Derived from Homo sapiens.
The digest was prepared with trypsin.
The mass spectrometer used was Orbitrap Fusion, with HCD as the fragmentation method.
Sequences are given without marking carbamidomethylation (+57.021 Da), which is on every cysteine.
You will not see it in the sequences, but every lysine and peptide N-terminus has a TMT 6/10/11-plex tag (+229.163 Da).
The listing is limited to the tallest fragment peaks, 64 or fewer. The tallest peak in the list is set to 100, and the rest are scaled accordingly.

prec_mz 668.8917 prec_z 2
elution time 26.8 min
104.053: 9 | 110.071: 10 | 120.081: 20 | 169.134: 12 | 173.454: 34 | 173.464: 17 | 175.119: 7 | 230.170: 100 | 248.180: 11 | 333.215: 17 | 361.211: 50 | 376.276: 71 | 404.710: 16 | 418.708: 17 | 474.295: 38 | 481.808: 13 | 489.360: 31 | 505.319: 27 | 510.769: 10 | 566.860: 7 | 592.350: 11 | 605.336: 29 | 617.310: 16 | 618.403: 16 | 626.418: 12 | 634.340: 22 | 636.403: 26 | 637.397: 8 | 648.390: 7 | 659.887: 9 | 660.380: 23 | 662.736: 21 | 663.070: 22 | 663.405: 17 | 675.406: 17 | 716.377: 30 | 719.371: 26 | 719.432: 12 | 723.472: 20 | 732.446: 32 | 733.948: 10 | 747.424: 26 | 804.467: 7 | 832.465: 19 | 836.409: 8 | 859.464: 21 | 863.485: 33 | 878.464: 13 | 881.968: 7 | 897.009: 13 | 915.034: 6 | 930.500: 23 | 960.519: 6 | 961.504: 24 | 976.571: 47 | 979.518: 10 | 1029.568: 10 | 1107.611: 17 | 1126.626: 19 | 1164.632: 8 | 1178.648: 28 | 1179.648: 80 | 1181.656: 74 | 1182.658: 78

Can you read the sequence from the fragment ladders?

The precursor has m/z 668.8917 and charge 2+, which gives a neutral mass of 1335.769 Da.

The y series is read from the C-terminus and starts from water plus a proton (19.018):
y1 376.276: +357.258 = K(+229.16)
y2 505.319: +129.043 = E
y3 618.403: +113.084 = L/I
y4 732.446: +114.043 = N
y5 863.485: +131.039 = M
y6 976.571: +113.086 = L/I
Whole peptide (MH+) minus the last y ion: 360.21 = M with the terminal +229.16

Reading the b ions from the N-terminus, with a proton (1.007) as the start:
b1 361.211: +360.204 = M with the terminal +229.16
b2 474.295: +113.084 = L/I
b3 605.336: +131.041 = M
b5 832.465: +227.129 = a mass that would fit A + R, or L/I + N, or Q + V
b6 961.504: +129.039 = E
Remainder from the last b ion to MH+ minus water: 357.26 = K(+229.16)

Calculated mass 1335.766 Da; matched peptide MLMNIEK. Note that the steps do not separate L from I.

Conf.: confident, 99%
Peak labels: 104.053 = immonium M, 230.170 = cleaved tag, 333.215 = a1, 361.211 = b1, 376.276 = y1, 474.295 = b2, 505.319 = y2, 605.336 = b3, 618.403 = y3, 659.887 = precursor-H2O²⁺, 660.380 = precursor-NH3²⁺, 732.446 = y4, 804.467 = a5, 832.465 = b5, 863.485 = y5, 961.504 = b6, 976.571 = y6